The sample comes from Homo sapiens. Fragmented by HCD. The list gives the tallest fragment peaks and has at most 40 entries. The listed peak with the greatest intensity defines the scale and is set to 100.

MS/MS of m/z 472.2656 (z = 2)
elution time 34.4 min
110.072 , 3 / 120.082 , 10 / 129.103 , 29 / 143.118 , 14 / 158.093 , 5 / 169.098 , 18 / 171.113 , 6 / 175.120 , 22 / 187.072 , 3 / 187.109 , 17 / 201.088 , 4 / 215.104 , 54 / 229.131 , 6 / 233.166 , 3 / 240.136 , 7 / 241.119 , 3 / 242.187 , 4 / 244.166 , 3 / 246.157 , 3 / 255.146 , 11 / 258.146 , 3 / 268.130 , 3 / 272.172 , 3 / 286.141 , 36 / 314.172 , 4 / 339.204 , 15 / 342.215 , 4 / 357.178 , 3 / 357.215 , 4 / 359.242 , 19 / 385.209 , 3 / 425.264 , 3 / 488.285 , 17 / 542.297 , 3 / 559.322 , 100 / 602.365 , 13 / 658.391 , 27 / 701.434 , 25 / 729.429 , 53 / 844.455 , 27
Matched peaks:
mz,ion
175.120,y1 +R
246.157,y2 +A
359.242,y3 +L
488.285,y4 +E
559.322,y5 +A
658.391,y6 +V
729.429,y7 +A
844.455,y8 +D
215.104,b2 +VD
286.141,b3 +A
385.209,b4 +V
158.093,y1-NH3
229.131,y2-NH3
342.215,y3-NH3
542.297,y5-NH3
268.130,b3-H2O
187.109,a2
258.146,a3
357.215,a4
143.118,int(AV-CO)
171.113,int(AV)
187.072,int(DA)
201.088,int(AE)
314.172,int(AEL)
357.178,int(DAVA)
Rank 1: VDAVAELAR (almost certain)
Modified residues: none
Molecular formula: C40H70N12O14
Monoisotopic mass: 942.5134 Da
Mass error: +3.4 ppm
Bonds covered: 8 of 8
Source protein: Protein-arginine deiminase type-3 (PADI3, Q9ULW8)
Protein positions: 320-328